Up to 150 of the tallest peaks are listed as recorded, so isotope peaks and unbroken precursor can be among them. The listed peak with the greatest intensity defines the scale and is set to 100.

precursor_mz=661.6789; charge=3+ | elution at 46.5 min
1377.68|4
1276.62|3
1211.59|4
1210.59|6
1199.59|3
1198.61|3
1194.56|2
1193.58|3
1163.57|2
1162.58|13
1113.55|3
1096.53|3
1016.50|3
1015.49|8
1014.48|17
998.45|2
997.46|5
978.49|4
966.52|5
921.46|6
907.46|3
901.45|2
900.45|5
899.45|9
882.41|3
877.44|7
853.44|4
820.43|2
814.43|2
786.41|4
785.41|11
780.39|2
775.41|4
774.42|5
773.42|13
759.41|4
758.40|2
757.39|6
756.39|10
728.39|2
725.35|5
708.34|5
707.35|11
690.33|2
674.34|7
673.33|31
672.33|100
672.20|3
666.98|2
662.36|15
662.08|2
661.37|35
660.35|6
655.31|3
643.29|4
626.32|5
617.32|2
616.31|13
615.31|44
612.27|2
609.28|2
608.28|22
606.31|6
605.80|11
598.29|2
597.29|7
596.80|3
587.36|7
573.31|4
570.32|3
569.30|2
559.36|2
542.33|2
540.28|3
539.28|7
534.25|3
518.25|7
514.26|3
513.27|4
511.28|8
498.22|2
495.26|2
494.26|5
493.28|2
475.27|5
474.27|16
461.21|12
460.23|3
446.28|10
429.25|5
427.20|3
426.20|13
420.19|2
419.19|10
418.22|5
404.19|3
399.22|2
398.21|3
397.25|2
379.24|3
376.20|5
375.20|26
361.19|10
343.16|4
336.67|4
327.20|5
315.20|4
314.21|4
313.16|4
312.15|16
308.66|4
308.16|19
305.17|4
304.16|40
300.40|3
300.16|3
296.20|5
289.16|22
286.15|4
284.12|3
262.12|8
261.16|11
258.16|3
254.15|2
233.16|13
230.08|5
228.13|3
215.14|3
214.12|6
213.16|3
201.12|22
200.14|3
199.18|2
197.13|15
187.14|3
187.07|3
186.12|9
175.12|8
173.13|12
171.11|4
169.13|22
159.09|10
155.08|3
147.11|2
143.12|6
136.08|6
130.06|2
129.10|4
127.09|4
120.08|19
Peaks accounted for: 175.12 [y1 +R] | 304.16 [y2 +T(+27.99)] | 419.19 [y3 +D] | 518.25 [y4 +V] | 615.31 [y5 +P] | 308.16 [y5++] | 672.33 [y6 +G] | 336.67 [y6++] | 785.41 [y7 +L] | 899.45 [y8 +N] | 1014.48 [y9 +D] | 1113.55 [y10 +V] | 1210.59 [y11 +P] | 605.80 [y11++] | 261.16 [b2 +IF] | 375.20 [b3 +N] | 474.27 [b4 +V] | 773.42 [b7 +LGE] | 1198.61 [b11] | 286.15 [y2-H2O] | 597.29 [y5-H2O] | 997.46 [y9-NH3] | 1096.53 [y10-NH3] | 1193.58 [y11-NH3] | 596.80 [y11-H2O++] | 690.33 [y13-NH3++] | 570.32 [b5-NH3] | 756.39 [b7-NH3] | 853.44 [b8-NH3] | 233.16 [a2] | 446.28 [a4] | 127.09 [int. GP-CO] | 143.12 [int. LG-CO] | 155.08 [int. GP] | 169.13 [int. PV-CO] | 171.11 [int. LG] | 186.12 [int. NV-CO] | 187.07 [int. GE] | 197.13 [int. PV] | 200.14 [int. NL-CO] | 213.16 [int. VL] | 214.12 [int. NV] | 228.13 [int. NL] | 230.08 [int. DN] | 254.15 [int. GPV] | 262.12 [int. FN] | 284.12 [int. GEP] | 300.16 [int. LGE] | 312.15 [int. PVD] | 327.20 [int. NVL] | 343.16 [int. DNL] | 361.19 [int. FNV] | 399.22 [int. VLGE] | 426.20 [int. PVDN] | 539.28 [int. PVDNL] | 120.08 [Imm-F] | 305.17 [y2 iso1] | 308.66 [y5++ iso1] | 313.16 [int. PVD iso1] | 376.20 [b3 iso1] | 420.19 [y3 iso1] | 427.20 [int. PVDN iso1] | 475.27 [b4 iso1] | 598.29 [y5-H2O iso1] | 606.31 [y11++ iso1] | 616.31 [y5 iso1] | 617.32 [y5 iso2] | 673.33 [y6 iso1] | 674.34 [y6 iso2] | 757.39 [b7-NH3 iso1] | 758.40 [b7-NH3 iso2] | 786.41 [y7 iso1] | 900.45 [y8 iso1] | 1211.59 [y11 iso1]
Peptide: IFNVLGEPVDNLGPVDT(+27.99)R
Certainty: strong
Precursor mass error: +2.0 ppm
Intensity explained: 64%
Backbone bonds with an ion: 14 of 17
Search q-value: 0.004
Protein match: ATP synthase subunit beta, chloroplastic (atpB, P19366)
Residues: 110-127
Organism: Arabidopsis thaliana
Precursor neutral mass: 1982.015 Da
Order not fixed by the main ion series: I1-F2, L5-E7

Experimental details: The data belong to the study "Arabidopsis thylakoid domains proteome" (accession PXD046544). The sample comes from Arabidopsis thaliana. Sample details: strain: Col-0; genotype: wild type; material: thylakoid stroma lamellae fraction. The proteins had been digested by trypsin. Note that the data were acquired on Q Exactive with HCD fragmentation.